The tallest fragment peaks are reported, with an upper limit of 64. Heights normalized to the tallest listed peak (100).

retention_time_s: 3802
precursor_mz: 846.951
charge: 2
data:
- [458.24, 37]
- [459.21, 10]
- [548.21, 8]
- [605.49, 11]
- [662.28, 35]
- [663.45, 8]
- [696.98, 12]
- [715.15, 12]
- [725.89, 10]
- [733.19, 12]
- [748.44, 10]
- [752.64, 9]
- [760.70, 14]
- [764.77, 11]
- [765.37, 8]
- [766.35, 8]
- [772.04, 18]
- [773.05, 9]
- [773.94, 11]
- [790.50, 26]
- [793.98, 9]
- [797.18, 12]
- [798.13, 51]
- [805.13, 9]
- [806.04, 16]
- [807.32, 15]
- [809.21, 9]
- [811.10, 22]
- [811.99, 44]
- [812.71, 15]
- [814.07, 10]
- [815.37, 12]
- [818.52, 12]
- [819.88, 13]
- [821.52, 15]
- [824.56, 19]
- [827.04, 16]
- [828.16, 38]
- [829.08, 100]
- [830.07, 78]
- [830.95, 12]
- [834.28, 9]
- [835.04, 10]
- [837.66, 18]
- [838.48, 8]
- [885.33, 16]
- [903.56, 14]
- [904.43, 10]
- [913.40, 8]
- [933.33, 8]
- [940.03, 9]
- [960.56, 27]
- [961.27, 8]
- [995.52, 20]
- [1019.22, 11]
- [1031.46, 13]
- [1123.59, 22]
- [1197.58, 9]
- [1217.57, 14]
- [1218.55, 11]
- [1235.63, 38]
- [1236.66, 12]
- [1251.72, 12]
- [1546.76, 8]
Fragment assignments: 1235.63 [b11], 458.24 [y4], 662.28 [y6], 960.56 [y9], 790.50 [y7], 1123.59 [y10], 903.56 [y8], 1217.57 [b11-H2O], 1031.46 [b9], 1251.72 [y11], 1236.66 [b11 M+1], 605.49 [y5], 1218.55 [b11-H2O M+1], 725.89 [y13(2+)], 904.43 [y8 M+1], 459.21 [y4 M+1], 1546.76 [b14], 663.45 [y6 M+1]
Putative peptide: ELAQQYGIQGFPTIK
Estimated probability: 0.99
Mods: none | Calculated mass: 1691.8883 Da | Matched intensity: 28% | Backbone bonds with an ion: 10 of 14 | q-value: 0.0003 | Observed mass: 1691.887 Da

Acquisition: The protease used was trypsin. Peptide fragmentation: CID. The fragment scans are low resolution (about ±0.5 m/z).